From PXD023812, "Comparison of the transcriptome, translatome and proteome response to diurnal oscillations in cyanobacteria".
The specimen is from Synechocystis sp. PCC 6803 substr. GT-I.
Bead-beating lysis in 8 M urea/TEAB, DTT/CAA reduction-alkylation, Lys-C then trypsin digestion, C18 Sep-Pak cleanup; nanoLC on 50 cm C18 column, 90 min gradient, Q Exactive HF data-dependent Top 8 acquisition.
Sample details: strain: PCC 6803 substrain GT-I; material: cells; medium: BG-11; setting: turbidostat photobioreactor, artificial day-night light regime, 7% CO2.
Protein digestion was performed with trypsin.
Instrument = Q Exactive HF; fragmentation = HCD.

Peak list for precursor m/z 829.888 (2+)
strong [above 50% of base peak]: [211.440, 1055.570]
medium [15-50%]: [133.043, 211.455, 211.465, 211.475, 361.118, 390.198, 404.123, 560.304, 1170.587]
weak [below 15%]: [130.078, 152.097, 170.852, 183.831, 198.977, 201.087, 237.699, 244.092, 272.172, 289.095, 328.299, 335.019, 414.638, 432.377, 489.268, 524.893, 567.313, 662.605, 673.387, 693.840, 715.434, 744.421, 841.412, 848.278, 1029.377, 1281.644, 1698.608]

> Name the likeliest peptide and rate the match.
AEC[Carbamidomethyl]QDPDVAIAVNEK (almost certain)

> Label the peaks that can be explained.
imm. C(cam): 133.043
b2: 201.087
b3: 361.118
y3: 390.198
int. C[Carbamidomethyl]QD: 404.123
y4: 489.268
y5: 560.304
int. PDVAIA: 567.313
y6: 673.387
y7: 744.421
y10: 1055.570

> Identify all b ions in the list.
b2 and b3.